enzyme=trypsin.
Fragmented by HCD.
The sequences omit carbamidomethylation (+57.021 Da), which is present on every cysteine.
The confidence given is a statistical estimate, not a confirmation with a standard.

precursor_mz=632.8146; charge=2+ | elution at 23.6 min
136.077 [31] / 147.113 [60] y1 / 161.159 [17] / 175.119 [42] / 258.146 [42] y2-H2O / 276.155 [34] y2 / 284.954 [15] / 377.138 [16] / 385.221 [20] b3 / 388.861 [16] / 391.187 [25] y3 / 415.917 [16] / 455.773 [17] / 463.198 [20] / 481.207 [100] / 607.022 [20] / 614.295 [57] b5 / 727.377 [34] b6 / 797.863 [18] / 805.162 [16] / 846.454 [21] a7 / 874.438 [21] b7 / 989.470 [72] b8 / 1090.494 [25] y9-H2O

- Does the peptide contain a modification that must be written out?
  None to report.

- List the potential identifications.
  RIDNDLFDEK (confidence 0.99)

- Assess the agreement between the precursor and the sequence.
  A theoretical m/z of 632.8120 puts the error at +4.0 ppm.

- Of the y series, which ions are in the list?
  y1, y2 and y3.

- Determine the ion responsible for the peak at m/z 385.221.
  m/z 385.221 corresponds to b3, i.e. the first 3 residues (RID), charge 1+.

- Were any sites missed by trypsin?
  Yes; the enzyme missed 1, after R1.